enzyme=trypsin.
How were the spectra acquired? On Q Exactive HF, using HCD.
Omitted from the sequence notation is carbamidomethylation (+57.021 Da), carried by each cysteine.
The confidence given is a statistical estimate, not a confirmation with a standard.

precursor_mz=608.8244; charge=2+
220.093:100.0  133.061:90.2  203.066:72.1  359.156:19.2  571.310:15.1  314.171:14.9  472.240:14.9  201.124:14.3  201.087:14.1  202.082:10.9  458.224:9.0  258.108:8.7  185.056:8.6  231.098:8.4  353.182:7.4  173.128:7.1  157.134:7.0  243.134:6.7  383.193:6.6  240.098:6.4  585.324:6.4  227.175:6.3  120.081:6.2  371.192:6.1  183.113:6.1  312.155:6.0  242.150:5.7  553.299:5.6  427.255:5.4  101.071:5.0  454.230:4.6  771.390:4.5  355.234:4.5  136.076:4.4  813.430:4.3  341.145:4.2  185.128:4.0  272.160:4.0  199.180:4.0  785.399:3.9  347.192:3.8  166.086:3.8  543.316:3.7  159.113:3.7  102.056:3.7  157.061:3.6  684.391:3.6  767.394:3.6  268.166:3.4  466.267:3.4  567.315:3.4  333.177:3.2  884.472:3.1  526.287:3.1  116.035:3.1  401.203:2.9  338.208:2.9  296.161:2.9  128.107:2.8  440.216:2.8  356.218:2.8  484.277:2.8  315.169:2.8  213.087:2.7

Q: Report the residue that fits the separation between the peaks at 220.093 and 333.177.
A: gap=113.084; residue=leucine or isoleucine (L/I); residue mass=113.084

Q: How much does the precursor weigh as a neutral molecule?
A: Neutral mass = 2 × (m/z − 1.00728) = 1215.634 Da.

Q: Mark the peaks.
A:
220.09: y_2
133.06: y_1
203.07: y_2-NH3
359.16: internal TEQ
571.31: b_5
314.17: internal IEA
472.24: internal TEQL
201.12: b_2
201.09: internal EA
202.08: y_2-H2O
458.22: b_4
258.11: internal EQ
231.10: internal TE
353.18: internal EQL-H2O
173.13: a_2
157.13: internal AI-CO
243.13: internal IE
240.10: internal EQ-H2O
227.18: internal LI
371.19: internal EQL
183.11: b_2-H2O
312.16: b_3-H2O
242.15: internal QL
553.30: b_5-H2O
427.26: internal LIEA
101.07: Q immonium
355.23: internal QLI
813.43: b_7
341.15: internal TEQ-H2O
185.13: internal AI
272.16: internal AIS
199.18: internal LI-CO
543.32: a_5
102.06: E immonium
684.39: b_6
333.18: y_3
884.47: b_8
116.04: y_1-NH3
401.20: internal EAIS
338.21: internal LIE-H2O
296.16: internal IEA-H2O
440.22: b_4-H2O
356.22: internal LIE
484.28: internal EQLI
315.17: y_3-H2O
213.09: internal TE-H2O

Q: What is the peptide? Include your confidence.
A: VTEQLIEAISN (almost certain)

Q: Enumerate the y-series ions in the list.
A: y1, y2 and y3.

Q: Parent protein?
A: Calcium/calmodulin-dependent protein kinase type II subunit alpha (CAMK2A, Q9UQM7), residues 353 to 363.